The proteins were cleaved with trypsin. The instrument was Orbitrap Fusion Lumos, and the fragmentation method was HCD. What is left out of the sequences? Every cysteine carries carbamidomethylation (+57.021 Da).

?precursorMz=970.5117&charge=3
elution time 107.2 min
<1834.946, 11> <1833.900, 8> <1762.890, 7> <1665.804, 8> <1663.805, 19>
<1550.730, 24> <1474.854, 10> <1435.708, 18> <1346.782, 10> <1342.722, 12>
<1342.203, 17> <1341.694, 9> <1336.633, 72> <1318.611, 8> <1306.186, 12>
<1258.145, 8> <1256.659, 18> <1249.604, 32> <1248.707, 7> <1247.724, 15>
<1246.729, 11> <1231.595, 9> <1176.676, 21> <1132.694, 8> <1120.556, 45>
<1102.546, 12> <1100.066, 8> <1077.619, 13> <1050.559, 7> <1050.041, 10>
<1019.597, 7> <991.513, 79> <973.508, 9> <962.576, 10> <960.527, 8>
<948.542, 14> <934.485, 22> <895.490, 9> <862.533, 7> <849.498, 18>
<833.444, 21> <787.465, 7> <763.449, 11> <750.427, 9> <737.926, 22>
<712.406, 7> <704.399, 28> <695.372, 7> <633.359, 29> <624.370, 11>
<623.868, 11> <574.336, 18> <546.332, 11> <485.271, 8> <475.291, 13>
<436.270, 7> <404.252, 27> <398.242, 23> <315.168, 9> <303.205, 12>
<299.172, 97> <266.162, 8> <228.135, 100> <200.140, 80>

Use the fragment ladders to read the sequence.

The uncharged mass of the precursor at m/z 970.5117 (3+) is 2908.513 Da.

We read the y series from the C-terminus, starting from water plus a proton (19.018):
y ion 303.205: +284.187 = maybe K + R; order not shown
y ion 404.252: +101.047 = T
y ion 475.291: +71.039 = A
y ion 546.332: +71.041 = A
y ion 633.359: +87.027 = S
y ion 704.399: +71.040 = A
y ion 833.444: +129.045 = E
y ion 934.485: +101.041 = T
y ion 991.513: +57.028 = G
y ion 1120.556: +129.043 = E
y ion 1249.604: +129.048 = E
y ion 1336.633: +87.029 = S
y ion 1435.708: +99.075 = V
y ion 1550.730: +115.022 = D
y ion 1663.805: +113.075 = L/I
y ion 1762.890: +99.085 = V
Delta (MH+ - last y): 1146.63 = a stretch of undetermined residues

For the b series, read from the N-terminus and start from a proton (1.007):
b2 228.135: +227.128 = maybe A + R, or L/I + N, or Q + V; order not shown
b3 299.172: +71.037 = A
b4 398.242: +99.070 = V
b5 485.271: +87.029 = S
b7 712.406: +227.135 = maybe A + R, or L/I + N, or Q + V; order not shown
b9 948.542: +236.136 = maybe H + V; order not shown
b ion 1246.729: +298.187 = a stretch of undetermined residues
b ion 1474.854: +228.125 = maybe D + L/I, or E + V; order not shown

The complement of y 1762.890 lies 199.10 from b 948.542: maybe A + Q; order not shown

From these steps alone: [gap 227.128]AVS[gap 227.135][gap 236.136][gap 199.10]VLDVSEEGTEASAAT[gap 284.187]. L is written for L/I.

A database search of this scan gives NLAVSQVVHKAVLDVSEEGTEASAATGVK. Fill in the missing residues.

NL accounts for the 227.128 gap (calc. 227.127).
QV accounts for the 227.135 gap (calc. 227.127).
VH accounts for the 236.136 gap (calc. 236.127).
KA accounts for the 199.10 gap (calc. 199.132).
GVK accounts for the 284.187 gap (calc. 284.185).
The whole peptide comes to 2908.514 Da, against 2908.513 measured.

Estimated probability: 99%
Peak labels:
200.140: a2
228.135: b2
266.162: int HK
299.172: b3
303.205: y3
315.168: int VSQ
398.242: b4
404.252: y4
436.270: int VHKA
475.291: y5
485.271: b5
546.332: y6
574.336: b11++
623.868: b12++
624.370: b12++ 13C
633.359: y7
695.372: b7-NH3
704.399: y8
712.406: b7
737.926: b14++
787.465: b15++
833.444: y9
895.490: b17++
934.485: y10
948.542: b9
973.508: y11-H2O
991.513: y11
1050.041: y21++
1102.546: y12-H2O
1120.556: y12
1231.595: y13-H2O
1246.729: b12
1247.724: b12 13C
1249.604: y13
1256.659: y25++
1306.186: y26++
1318.611: y14-H2O
1336.633: y14
1341.694: y27++
1342.203: y27++ 13C
1435.708: y15
1474.854: b14
1550.730: y16
1663.805: y17
1762.890: y18
1833.900: y19